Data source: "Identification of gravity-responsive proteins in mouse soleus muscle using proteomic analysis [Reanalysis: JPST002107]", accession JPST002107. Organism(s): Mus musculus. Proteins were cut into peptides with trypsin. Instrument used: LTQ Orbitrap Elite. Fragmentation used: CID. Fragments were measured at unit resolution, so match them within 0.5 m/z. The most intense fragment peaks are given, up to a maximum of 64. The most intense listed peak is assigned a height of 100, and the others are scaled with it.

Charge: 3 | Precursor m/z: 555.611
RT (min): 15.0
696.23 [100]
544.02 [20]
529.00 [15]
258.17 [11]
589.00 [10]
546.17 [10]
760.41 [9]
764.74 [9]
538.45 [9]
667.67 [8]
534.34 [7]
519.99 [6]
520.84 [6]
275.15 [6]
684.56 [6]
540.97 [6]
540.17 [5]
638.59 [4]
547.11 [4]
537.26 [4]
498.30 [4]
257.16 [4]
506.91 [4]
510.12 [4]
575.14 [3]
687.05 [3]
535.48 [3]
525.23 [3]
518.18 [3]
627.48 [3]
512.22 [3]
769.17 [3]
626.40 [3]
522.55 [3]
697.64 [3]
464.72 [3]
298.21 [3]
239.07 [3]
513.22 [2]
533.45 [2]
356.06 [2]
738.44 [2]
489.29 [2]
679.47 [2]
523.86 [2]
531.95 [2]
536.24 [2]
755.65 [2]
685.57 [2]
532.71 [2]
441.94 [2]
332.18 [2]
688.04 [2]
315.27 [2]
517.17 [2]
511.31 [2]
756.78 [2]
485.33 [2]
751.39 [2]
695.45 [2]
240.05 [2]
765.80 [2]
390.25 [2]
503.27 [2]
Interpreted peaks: 275.15 -> y2 +QK | 489.29 -> y4 +VD | 764.74 -> y13²⁺ | 298.21 -> b2 +HC[+57.0215] | 738.44 -> b6 | 589.00 -> b10²⁺ | 696.23 -> b12²⁺ +VD | 258.17 -> y2-NH3
Best hit: HC[+57.0215]VK[+57.0215]GVTEAHVDQK [about even]; HC[+57.0215]VKGVTE[+57.0215]AHVDQK [less likely]
The doubt is over which residue is modified.